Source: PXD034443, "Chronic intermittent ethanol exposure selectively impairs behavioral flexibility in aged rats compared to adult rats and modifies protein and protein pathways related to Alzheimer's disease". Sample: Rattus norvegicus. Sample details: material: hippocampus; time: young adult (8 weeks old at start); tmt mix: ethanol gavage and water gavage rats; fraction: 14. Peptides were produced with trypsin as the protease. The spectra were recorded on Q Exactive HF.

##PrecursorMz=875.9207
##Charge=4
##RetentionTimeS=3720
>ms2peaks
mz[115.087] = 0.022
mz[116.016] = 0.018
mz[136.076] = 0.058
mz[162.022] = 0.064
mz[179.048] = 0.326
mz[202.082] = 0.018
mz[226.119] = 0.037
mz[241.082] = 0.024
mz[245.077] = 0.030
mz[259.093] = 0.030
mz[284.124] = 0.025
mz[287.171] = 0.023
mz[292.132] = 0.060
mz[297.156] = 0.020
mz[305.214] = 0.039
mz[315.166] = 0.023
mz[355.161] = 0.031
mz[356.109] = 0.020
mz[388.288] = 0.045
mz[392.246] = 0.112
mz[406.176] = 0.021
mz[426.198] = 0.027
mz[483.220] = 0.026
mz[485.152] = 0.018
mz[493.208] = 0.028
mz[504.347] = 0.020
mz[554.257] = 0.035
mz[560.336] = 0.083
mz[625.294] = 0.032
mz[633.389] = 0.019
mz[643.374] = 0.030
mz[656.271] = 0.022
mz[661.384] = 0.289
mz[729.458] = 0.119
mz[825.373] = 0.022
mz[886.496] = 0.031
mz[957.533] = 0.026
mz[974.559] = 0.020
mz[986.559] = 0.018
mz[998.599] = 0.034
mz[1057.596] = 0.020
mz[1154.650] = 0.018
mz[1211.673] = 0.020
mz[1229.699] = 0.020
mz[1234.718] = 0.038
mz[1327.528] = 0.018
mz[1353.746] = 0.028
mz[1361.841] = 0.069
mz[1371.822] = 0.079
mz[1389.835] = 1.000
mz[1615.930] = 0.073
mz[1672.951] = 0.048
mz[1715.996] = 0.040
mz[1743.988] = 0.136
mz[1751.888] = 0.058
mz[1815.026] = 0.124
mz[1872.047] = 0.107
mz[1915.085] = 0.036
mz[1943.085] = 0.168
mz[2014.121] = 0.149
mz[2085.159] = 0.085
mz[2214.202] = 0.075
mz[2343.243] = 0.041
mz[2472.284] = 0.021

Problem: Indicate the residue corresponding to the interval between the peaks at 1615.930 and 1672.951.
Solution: The gap comes to 57.021. The residue that fits is glycine (G), residue mass 57.021.

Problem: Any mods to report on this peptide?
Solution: Yes, the following: a TMTpro tag on the N-terminus, a TMTpro tag on K8 and carbamidomethylation on C29.

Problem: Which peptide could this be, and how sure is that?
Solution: (+304.21)-SPATPQAK(+304.21)PEGAAGAAAEEEEDEYSGGLC(+57.02)
Certainty: 99%

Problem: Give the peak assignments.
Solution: 179.05 y1 +C(+57.02); 292.13 y2 +L; 406.18 y4 +GG; 493.21 y5 +S; 656.27 y6 +Y; 392.25 b1 +(+304.21)-S; 560.34 b3 +PA; 661.38 b4 +T; 886.50 b6 +PQ; 957.53 b7 +A; 1389.84 b8 +K(+304.21); 1615.93 b10 +PE; 1672.95 b11 +G; 1743.99 b12 +A; 1815.03 b13 +A; 1872.05 b14 +G; 1943.09 b15 +A; 2014.12 b16 +A; 2085.16 b17 +A; 2214.20 b18 +E; 2343.24 b19 +E; 2472.28 b20 +E; 643.37 b4-H2O; 1371.82 b8-H2O; 633.39 a4; 1361.84 a8; 1716.00 a12; 1915.09 a15; 202.08 int(SGG); 226.12 int(PQ); 241.08 int(EE-H2O); 245.08 int(ED); 259.09 int(EE); 284.12 int(PEG); 297.16 int(PQA); 315.17 int(SGGL); 355.16 int(PEGA); 426.20 int(PEGAA); 483.22 int(PEGAAG); 504.35 int(AK(+304.21)); 729.46 int(PQAK(+304.21)); 136.08 Imm-Y; 305.21 intact tag

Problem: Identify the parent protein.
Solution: Gamma-soluble NSF attachment protein (Napg, A6IXL2), residues 284 to 312.

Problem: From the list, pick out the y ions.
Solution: y1, y2, y4, y5 and y6.

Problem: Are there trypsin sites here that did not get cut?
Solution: No site was missed.

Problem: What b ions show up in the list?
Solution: b1, b3, b4, b6, b7, b8, b10, b11, b12, b13, b14, b15, b16, b17, b18, b19 and b20.